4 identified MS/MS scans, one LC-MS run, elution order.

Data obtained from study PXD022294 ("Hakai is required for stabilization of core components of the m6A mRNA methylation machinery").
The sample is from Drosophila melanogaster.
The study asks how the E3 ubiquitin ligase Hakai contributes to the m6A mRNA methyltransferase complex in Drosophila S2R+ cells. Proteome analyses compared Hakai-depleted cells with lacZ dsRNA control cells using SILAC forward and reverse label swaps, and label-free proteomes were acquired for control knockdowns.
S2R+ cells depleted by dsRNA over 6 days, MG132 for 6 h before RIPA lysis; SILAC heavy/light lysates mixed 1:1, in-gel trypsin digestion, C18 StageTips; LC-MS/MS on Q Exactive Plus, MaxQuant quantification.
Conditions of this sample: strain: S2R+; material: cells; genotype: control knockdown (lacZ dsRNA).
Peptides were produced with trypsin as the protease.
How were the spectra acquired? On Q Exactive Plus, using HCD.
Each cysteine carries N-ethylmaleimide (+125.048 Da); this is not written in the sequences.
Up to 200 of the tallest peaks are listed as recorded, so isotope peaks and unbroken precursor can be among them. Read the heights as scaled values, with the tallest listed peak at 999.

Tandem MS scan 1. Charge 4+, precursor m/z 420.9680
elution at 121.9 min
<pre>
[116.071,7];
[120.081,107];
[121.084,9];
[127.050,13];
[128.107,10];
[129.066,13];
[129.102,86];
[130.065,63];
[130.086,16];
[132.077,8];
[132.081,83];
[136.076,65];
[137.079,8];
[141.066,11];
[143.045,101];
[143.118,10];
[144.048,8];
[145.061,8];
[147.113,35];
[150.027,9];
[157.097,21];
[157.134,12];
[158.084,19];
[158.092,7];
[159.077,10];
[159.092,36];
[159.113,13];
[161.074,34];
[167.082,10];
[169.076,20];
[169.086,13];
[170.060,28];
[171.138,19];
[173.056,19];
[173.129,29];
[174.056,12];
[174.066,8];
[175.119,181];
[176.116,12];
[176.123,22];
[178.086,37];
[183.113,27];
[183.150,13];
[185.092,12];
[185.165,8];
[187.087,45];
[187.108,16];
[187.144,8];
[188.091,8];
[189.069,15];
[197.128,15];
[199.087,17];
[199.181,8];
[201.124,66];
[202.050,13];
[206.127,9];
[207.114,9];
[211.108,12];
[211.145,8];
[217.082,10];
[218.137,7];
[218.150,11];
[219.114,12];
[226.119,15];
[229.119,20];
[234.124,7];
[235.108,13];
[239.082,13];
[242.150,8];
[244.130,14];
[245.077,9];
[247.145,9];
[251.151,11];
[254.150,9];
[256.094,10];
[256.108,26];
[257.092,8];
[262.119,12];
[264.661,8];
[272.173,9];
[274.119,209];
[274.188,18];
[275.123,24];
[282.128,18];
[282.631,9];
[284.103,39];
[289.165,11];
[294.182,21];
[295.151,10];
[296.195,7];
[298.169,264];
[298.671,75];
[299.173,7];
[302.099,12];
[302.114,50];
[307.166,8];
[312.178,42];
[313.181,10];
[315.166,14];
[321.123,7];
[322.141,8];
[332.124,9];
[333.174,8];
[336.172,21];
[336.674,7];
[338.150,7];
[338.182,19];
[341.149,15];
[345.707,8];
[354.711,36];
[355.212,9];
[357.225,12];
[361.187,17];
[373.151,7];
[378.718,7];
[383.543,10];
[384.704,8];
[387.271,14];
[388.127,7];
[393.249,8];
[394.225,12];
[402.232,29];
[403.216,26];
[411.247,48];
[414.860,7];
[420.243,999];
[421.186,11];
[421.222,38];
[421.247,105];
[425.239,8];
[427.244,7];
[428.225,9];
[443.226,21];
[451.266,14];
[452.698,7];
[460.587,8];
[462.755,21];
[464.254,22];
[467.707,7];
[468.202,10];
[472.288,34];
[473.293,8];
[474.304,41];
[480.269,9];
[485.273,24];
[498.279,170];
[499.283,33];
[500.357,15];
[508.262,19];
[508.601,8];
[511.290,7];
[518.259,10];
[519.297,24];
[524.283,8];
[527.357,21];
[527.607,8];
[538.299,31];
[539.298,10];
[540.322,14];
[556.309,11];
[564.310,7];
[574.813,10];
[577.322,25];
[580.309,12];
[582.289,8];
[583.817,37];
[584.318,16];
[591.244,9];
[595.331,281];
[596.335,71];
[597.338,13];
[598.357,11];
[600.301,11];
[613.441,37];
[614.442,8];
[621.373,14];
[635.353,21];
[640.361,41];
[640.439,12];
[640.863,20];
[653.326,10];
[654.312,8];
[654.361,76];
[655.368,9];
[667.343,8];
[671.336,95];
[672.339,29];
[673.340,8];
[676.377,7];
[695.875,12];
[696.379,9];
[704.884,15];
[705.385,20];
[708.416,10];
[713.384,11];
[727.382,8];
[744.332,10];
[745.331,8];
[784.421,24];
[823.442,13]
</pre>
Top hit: DWADKQLDLPSVHR selected as M+1 (0.99)
Protein match: Short stop, isoform H (shot, A1Z9J3)
Measured neutral mass: 1679.843 Da (M+1 peak)
Fragment assignments: 157.097 = PS-28 internal, 158.092 = y1-17, 159.092 = imm W, 159.113 = SV-28 internal, 167.082 = PS-18 internal, 175.119 = y1, 176.123 = y1 iso1, 183.150 = LP-28 internal, 185.092 = PS internal, 187.108 = SV internal, 201.124 = LD-28 internal, 206.127 = y3(2+), 211.145 = LP internal, 229.119 = LD internal, 242.150 = QL internal, 244.130 = DK internal, 274.119 = a2, 275.123 = a2 iso1, 284.103 = b2-18, 289.165 = y5-18(2+), 295.151 = y2-17, 298.169 = y5(2+), 298.671 = y5(2+) iso1, 299.173 = y5(2+) iso2, 302.114 = b2, 312.178 = y2, 313.181 = y2 iso1, 315.166 = ADK internal, 345.707 = y6-18(2+), 354.711 = y6(2+), 355.212 = y6(2+) iso1, 373.151 = b3, 394.225 = y3-17, 403.216 = y7-18(2+), 411.247 = y3, 421.222 = PSVH internal, 443.226 = ADKQ internal, 480.269 = y4-18, 485.273 = DKQL internal, 498.279 = y4, 499.283 = y4 iso1, 524.283 = y9-17(2+), 577.322 = y5-18, 595.331 = y5, 596.335 = y5 iso1, 597.338 = y5 iso2, 654.361 = y11(2+), 708.416 = y6, 744.332 = b6, 745.331 = b6 iso1, 823.442 = y7

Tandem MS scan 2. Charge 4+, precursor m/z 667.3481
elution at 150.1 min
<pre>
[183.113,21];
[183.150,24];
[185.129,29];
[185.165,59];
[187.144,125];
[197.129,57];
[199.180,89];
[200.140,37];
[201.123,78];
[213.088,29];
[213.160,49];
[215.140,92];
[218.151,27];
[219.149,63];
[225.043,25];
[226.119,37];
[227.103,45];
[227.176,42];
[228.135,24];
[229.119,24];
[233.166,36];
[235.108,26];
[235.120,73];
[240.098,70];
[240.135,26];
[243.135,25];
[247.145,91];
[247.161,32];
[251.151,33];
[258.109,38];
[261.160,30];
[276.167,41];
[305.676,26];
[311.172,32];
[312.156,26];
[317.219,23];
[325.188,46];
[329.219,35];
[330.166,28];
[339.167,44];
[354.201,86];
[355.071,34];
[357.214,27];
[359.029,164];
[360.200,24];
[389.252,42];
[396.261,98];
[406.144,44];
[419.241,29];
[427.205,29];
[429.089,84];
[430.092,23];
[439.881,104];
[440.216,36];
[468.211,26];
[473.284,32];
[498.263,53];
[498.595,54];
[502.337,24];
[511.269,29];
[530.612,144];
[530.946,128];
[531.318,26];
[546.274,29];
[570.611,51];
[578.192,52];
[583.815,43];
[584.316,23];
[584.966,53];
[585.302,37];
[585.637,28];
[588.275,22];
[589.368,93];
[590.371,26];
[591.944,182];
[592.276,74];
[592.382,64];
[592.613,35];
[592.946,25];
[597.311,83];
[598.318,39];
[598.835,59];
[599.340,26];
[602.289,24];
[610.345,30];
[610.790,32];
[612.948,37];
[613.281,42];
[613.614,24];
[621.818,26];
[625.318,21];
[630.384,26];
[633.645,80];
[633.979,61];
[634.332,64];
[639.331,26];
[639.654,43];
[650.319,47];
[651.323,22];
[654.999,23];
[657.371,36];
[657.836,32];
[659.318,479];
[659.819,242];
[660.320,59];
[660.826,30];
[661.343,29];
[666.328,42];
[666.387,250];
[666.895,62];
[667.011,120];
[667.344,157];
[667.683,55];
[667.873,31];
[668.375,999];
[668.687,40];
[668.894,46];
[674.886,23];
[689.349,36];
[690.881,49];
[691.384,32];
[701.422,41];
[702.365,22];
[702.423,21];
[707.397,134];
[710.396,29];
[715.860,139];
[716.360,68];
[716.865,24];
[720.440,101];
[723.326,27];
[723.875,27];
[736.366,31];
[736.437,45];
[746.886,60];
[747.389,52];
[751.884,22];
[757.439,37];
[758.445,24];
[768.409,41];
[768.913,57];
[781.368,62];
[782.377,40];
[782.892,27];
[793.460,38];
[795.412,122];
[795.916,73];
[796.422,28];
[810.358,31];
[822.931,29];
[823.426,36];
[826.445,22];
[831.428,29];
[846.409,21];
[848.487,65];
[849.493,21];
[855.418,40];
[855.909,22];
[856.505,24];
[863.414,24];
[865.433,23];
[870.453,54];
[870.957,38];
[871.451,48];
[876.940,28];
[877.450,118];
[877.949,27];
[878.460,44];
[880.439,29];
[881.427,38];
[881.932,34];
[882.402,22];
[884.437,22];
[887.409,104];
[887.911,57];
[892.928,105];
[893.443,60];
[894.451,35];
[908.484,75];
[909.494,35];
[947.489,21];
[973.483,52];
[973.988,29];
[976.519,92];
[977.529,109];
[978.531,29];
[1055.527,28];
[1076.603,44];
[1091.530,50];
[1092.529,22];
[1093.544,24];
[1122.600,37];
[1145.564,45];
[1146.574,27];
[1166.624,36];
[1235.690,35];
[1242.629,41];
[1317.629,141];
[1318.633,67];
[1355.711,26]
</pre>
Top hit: KAPVPVQWDTLLPEGSSGDQKDVAK selected as M+1 (0.90)
Protein match: SUMO-activating enzyme subunit (Uba2, Q7KJV6)
Measured neutral mass: 2665.363 Da (M+1 peak)
Fragment assignments: 183.113 = b2-17, 200.140 = b2, 201.123 = y2-17, 218.151 = y2, 247.161 = b5(2+), 312.156 = DTL-18 internal, 317.219 = y3, 325.188 = PVQ internal, 330.166 = DTL internal, 396.261 = b4, 439.881 = y13(3+), 440.216 = y13(3+) iso1, 511.269 = PVQW internal, 546.274 = y11(2+), 592.382 = b6, 610.790 = y12(2+), 650.319 = y13-18(2+), 659.318 = y13(2+), 659.819 = y13(2+) iso1, 660.320 = y13(2+) iso2, 660.826 = y13(2+) iso3, 674.886 = b12(2+), 715.860 = y14(2+), 716.360 = y14(2+) iso1, 716.865 = y14(2+) iso2, 720.440 = b7, 822.931 = y16(2+), 823.426 = y16(2+) iso1, 880.439 = y17(2+), 947.489 = y9, 973.483 = y18(2+), 973.988 = y18(2+) iso1, 1091.530 = y11, 1092.529 = y11 iso1, 1122.600 = b10, 1235.690 = b11, 1317.629 = y13, 1318.633 = y13 iso1

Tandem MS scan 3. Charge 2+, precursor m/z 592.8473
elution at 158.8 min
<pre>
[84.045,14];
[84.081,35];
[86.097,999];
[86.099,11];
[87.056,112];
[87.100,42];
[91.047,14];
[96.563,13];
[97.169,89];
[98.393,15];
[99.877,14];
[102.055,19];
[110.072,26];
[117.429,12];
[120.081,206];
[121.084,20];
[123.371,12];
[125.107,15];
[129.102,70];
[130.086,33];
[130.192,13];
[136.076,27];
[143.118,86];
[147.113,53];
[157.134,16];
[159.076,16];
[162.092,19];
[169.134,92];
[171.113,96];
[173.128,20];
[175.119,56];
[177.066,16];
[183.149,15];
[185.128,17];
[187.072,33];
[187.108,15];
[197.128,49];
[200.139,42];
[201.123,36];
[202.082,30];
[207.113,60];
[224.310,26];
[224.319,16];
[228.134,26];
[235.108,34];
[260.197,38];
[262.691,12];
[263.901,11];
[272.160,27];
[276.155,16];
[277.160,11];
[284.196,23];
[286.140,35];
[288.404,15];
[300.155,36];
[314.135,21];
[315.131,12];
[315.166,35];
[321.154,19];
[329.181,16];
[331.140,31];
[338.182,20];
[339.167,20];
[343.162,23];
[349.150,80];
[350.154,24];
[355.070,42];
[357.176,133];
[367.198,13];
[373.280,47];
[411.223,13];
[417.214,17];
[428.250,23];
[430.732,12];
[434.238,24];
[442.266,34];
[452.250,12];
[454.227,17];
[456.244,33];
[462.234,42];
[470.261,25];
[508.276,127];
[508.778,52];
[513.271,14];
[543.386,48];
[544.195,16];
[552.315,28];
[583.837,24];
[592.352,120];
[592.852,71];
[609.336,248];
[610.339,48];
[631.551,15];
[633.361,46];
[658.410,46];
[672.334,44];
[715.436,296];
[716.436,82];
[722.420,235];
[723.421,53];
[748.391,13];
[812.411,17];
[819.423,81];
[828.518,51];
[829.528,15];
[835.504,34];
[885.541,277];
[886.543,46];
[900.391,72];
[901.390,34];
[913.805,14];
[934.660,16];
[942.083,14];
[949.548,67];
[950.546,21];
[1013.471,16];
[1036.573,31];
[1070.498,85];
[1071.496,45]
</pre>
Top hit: ADIGIGN[Deamidated]GILLK (0.99)
Protein match: NAD(+) hydrolase sarm1 (Sarm, Q6IDD9)
Measured neutral mass: 1183.680 Da
Fragment assignments: 84.081 = imm K-17, 86.097 = imm L/I, 87.100 = imm L/I iso1, 129.102 = y1-18, 130.086 = y1-17, 143.118 = IG-28 internal, 147.113 = y1, 159.076 = a2, 171.113 = IG internal, 187.072 = b2, 228.134 = GIG internal, 260.197 = y2, 272.160 = a3, 284.196 = IGI internal, 286.140 = DIG internal, 300.155 = b3, 329.181 = a4, 339.167 = b4-18, 343.162 = GIGN[Deamidated] internal, 357.176 = b4, 373.280 = y3, 442.266 = a5, 452.250 = b5-18, 470.261 = b5, 543.386 = y5, 583.837 = precursor-18(2+), 592.852 = precursor(2+), 658.410 = y6, 715.436 = y7, 716.436 = y7 iso1, 812.411 = b9, 828.518 = y8, 829.528 = y8 iso1, 885.541 = y9, 886.543 = y9 iso1

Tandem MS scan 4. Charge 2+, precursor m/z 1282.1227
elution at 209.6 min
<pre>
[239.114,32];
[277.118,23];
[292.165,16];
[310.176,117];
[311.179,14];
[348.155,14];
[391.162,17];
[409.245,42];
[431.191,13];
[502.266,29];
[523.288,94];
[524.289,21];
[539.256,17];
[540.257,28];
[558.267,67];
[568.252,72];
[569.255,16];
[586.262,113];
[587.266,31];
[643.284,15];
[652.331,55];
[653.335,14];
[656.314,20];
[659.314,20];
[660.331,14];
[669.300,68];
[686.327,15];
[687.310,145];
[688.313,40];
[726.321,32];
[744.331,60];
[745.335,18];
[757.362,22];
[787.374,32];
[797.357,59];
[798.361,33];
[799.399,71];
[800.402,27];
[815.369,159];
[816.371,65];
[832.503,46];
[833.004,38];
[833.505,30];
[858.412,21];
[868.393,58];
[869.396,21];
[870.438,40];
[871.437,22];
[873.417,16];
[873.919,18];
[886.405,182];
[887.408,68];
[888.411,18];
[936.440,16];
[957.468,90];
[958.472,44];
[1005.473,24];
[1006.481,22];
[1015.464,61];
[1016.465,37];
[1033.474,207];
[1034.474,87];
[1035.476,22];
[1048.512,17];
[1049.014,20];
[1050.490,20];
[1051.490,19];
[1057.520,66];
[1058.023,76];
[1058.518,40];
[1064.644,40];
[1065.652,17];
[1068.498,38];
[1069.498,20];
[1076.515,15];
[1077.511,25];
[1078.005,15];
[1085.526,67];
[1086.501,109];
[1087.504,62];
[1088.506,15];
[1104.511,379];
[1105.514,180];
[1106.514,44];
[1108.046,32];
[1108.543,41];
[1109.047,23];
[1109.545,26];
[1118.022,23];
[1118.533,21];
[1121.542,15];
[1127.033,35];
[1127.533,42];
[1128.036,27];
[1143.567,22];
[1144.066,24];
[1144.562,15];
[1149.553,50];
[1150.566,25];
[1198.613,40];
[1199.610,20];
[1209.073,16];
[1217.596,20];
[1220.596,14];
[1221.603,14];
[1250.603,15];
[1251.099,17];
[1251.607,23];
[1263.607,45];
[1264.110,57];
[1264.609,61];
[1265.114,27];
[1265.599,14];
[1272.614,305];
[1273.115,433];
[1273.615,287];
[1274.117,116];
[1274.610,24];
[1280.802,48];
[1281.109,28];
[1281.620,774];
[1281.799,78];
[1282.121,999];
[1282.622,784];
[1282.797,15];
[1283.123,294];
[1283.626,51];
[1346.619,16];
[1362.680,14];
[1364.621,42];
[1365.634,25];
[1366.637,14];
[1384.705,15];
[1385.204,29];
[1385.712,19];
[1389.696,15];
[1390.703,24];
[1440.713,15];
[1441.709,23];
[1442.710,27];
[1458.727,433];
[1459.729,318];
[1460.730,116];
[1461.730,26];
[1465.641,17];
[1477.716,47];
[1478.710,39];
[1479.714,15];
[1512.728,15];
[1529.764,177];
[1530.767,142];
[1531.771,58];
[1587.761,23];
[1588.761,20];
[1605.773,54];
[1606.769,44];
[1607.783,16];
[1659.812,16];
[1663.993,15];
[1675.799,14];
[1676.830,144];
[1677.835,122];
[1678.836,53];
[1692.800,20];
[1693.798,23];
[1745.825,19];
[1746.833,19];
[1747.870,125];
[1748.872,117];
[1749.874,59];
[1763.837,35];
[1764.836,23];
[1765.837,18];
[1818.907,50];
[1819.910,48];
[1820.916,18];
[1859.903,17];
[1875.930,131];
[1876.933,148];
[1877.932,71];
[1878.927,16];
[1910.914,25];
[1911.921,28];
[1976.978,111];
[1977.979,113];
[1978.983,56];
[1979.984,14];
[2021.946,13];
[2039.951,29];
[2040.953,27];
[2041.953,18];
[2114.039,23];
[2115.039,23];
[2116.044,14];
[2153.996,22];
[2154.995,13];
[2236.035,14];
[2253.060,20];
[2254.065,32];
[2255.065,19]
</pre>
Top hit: EFATHTGAAFAPYLQSAFENVYK selected as M+1 (0.99)
Measured neutral mass: 2562.231 Da (M+1 peak)
Fragment assignments: 239.114 = TH internal, 277.118 = b2, 292.165 = y2-18, 310.176 = y2, 311.179 = y2 iso1, 348.155 = b3, 391.162 = FEN internal, 409.245 = y3, 431.191 = b4-18, 502.266 = PYLQ internal, 523.288 = y4, 524.289 = y4 iso1, 558.267 = a5, 568.252 = b5-18, 569.255 = b5-18 iso1, 586.262 = b5, 587.266 = b5 iso1, 652.331 = y5, 653.335 = y5 iso1, 659.314 = a6, 660.331 = PYLQSA internal, 669.300 = b6-18, 687.310 = b6, 688.313 = b6 iso1, 726.321 = b7-18, 744.331 = b7, 745.335 = b7 iso1, 787.374 = a8, 797.357 = b8-18, 798.361 = b8-18 iso1, 799.399 = y6, 800.402 = y6 iso1, 815.369 = b8, 816.371 = b8 iso1, 858.412 = a9, 868.393 = b9-18, 869.396 = b9-18 iso1, 870.438 = y7, 871.437 = y7 iso1, 873.417 = b17-18(2+), 873.919 = b17-18(2+) iso1, 886.405 = b9, 887.408 = b9 iso1, 888.411 = b9 iso2, 957.468 = y8, 958.472 = y8 iso1, 1005.473 = a10, 1006.481 = a10 iso1, 1015.464 = b10-18, 1016.465 = b10-18 iso1, 1033.474 = b10, 1034.474 = b10 iso1, 1035.476 = b10 iso2, 1048.512 = y19-18(2+), 1049.014 = y19-18(2+) iso1, 1057.520 = y19(2+), 1058.023 = y19(2+) iso1, 1058.518 = y19(2+) iso2, 1068.498 = y9-17, 1069.498 = y9-17 iso1, 1076.515 = a11, 1077.511 = a11 iso1, 1085.526 = y9, 1086.501 = b11-18, 1087.504 = b11-18 iso1, 1088.506 = b11-18 iso2, 1104.511 = b11, 1105.514 = b11 iso1, 1106.514 = b11 iso2, 1108.046 = y20(2+), 1108.543 = y20(2+) iso1, 1109.047 = y20(2+) iso2, 1109.545 = y20(2+) iso3, 1118.022 = b21-18(2+), 1118.533 = b21-18(2+) iso1, 1127.033 = b21(2+), 1127.533 = b21(2+) iso1, 1128.036 = b21(2+) iso2, 1143.567 = y21(2+), 1144.066 = y21(2+) iso1, 1144.562 = y21(2+) iso2, 1198.613 = y10, 1199.610 = y10 iso1, 1272.614 = precursor-18(2+), 1273.115 = precursor-18(2+) iso1, 1273.615 = precursor-18(2+) iso2, 1274.117 = precursor-18(2+) iso3, 1281.620 = precursor(2+), 1282.121 = precursor(2+) iso1, 1282.622 = precursor(2+) iso2, 1283.123 = precursor(2+) iso3, 1346.619 = b13-18, 1364.621 = b13, 1365.634 = b13 iso1, 1366.637 = b13 iso2, 1440.713 = y12-18, 1441.709 = y12-17, 1442.710 = y12-17 iso1, 1458.727 = y12, 1459.729 = y12 iso1, 1460.730 = y12 iso2, 1461.730 = y12 iso3, 1477.716 = b14, 1478.710 = b14 iso1, 1479.714 = b14 iso2, 1512.728 = y13-17, 1529.764 = y13, 1530.767 = y13 iso1, 1531.771 = y13 iso2, 1587.761 = b15-18, 1588.761 = b15-18 iso1, 1605.773 = b15, 1606.769 = b15 iso1, 1607.783 = b15 iso2, 1659.812 = y14-17, 1676.830 = y14, 1677.835 = y14 iso1, 1678.836 = y14 iso2, 1692.800 = b16, 1693.798 = b16 iso1, 1745.825 = b17-18, 1746.833 = b17-18 iso1, 1747.870 = y15, 1748.872 = y15 iso1, 1749.874 = y15 iso2, 1763.837 = b17, 1764.836 = b17 iso1, 1765.837 = b17 iso2, 1818.907 = y16, 1819.910 = y16 iso1, 1820.916 = y16 iso2, 1875.930 = y17, 1876.933 = y17 iso1, 1877.932 = y17 iso2, 1878.927 = y17 iso3, 1910.914 = b18, 1911.921 = b18 iso1, 1976.978 = y18, 1977.979 = y18 iso1, 1978.983 = y18 iso2, 1979.984 = y18 iso3, 2021.946 = b19-18, 2039.951 = b19, 2040.953 = b19 iso1, 2041.953 = b19 iso2, 2114.039 = y19, 2115.039 = y19 iso1, 2116.044 = y19 iso2, 2153.996 = b20, 2154.995 = b20 iso1, 2236.035 = b21-17, 2253.060 = b21, 2254.065 = b21 iso1, 2255.065 = b21 iso2